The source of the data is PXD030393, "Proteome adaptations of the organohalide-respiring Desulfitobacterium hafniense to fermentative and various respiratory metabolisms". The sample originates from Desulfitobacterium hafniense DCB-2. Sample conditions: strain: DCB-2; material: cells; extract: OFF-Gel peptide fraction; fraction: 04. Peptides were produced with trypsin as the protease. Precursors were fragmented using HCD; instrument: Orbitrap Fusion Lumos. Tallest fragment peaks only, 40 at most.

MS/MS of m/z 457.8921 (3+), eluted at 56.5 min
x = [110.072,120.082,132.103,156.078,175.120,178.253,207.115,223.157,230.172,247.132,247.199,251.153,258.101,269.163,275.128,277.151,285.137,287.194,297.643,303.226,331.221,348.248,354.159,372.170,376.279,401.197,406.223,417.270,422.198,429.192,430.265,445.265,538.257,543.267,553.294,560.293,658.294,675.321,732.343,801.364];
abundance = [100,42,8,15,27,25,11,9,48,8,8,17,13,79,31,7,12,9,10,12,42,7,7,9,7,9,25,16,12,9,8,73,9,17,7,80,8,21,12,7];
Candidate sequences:
- [TMT6plex]-TNDDGSFHHL (99%)
Modified residues: a TMT 6/10/11-plex tag on the N-terminus
Chemical formula: C56[13C]4H87N16[15N]O20
Calculated monoisotopic mass: 1370.6418 Da
Share of listed intensity explained: 81%
Backbone bonds with an ion: 9 of 9
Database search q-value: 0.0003
Order taken from the database: none
Fragment annotation:
mz,ion
132.103,y(1)
269.163,y(2)
406.223,y(3)
553.294,y(4)
277.151,y(4)²⁺
331.221,b(1)
445.265,b(2)
560.293,b(3)
675.321,b(4)
732.343,b(5)
251.153,y(2)-H2O
543.267,b(3)-NH3
658.294,b(4)-NH3
801.364,b(6)-H2O
303.226,a(1)
417.270,a(2)
247.132,int(HH-CO)
275.128,int(HH)
285.137,int(FH)
354.159,int(SFH-H2O)
372.170,int(SFH)
422.198,int(FHH)
429.192,int(GSFH)
110.072,immonium H
120.082,immonium F
230.172,whole tag